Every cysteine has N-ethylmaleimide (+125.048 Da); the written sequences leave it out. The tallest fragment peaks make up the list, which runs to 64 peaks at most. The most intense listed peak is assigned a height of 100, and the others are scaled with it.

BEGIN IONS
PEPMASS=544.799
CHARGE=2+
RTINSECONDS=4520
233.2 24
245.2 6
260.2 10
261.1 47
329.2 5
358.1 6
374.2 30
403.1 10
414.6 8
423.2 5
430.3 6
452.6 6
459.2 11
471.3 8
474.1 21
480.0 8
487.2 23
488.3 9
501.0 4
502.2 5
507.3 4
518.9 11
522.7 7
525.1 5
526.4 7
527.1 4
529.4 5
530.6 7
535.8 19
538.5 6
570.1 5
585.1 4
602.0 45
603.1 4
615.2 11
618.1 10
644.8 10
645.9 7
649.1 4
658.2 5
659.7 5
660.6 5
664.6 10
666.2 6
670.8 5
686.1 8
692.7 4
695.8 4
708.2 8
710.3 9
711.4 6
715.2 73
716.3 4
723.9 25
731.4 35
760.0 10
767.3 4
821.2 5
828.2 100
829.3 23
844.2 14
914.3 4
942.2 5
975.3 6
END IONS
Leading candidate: LFIIQACR (0.50) / IFIIQACR (0.50)
Fragment ions, assuming the first:
233.2 a2+
261.1 b2+
374.2 b3+
403.1 y2+
414.6 y6++
459.2 a4+
474.1 y3+
487.2 b4+
535.8 precursor-H2O++
585.1 y4-NH3+
602.0 y4+
603.1 y4+ isotope
615.2 b5+
686.1 b6+
715.2 y5+
716.3 y5+ isotope
828.2 y6+
829.3 y6+ isotope
914.3 b7+
975.3 y7+

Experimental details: Digestion: trypsin. MS/MS on Orbitrap Fusion Lumos, fragmentation by CID. MS2 resolution: low (0.5 m/z tolerance).